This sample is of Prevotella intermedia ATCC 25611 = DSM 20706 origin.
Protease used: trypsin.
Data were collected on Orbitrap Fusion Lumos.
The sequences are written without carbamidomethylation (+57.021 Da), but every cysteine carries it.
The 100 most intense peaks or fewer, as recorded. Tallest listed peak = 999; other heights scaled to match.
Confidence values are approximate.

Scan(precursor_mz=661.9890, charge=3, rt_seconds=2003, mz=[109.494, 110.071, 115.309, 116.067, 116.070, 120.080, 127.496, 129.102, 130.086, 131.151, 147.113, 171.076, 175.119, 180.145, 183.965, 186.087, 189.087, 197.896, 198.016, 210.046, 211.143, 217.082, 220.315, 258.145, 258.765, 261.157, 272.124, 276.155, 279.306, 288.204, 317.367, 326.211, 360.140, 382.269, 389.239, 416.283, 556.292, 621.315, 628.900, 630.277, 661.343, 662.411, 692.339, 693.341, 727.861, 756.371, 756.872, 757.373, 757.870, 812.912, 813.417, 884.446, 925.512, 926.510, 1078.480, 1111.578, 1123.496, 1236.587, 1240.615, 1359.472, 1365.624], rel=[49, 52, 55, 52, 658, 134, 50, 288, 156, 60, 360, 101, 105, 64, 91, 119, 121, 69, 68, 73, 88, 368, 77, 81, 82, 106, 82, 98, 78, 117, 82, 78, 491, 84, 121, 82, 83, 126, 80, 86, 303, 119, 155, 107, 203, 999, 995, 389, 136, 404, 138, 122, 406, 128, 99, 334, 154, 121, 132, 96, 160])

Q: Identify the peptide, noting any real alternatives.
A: TDE[Methyl]LGAE[Methyl]EGEPRPADIEK
Match probability: 85%
Next best: n/a

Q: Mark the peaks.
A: 147.11 is y1 | 276.16 is y2 | 389.24 is y3 | 925.51 is y8 | 1111.58 is y10 | 556.29 is y10^2 | 1240.62 is y11 | 692.34 is y12^2 | 727.86 is y13^2 | 756.37 is y14^2 | 812.91 is y15^2 | 884.45 is y16^2 | 217.08 is b2 | 360.14 is b3 | 129.10 is y1-H2O | 130.09 is y1-NH3 | 258.15 is y2-H2O | 189.09 is a2 | 272.12 is int(GAE[Methyl]) | 756.87 is y14^2+i | 757.37 is y14^2+2i | 757.87 is y14^2+3i | 813.42 is y15^2+i | 926.51 is y8+i

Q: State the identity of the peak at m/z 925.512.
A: What appears at m/z 925.512 is y8, namely the last 8 residues (PRPADIEK), charge 1+.

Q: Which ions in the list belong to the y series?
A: y1, y2, y3, y8, y10, y11, y12, y13, y14, y15 and y16.

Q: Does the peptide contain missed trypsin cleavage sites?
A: Missed sites: 0.

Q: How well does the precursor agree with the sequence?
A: From the calculated m/z, 661.9884, an error of +1.0 ppm follows.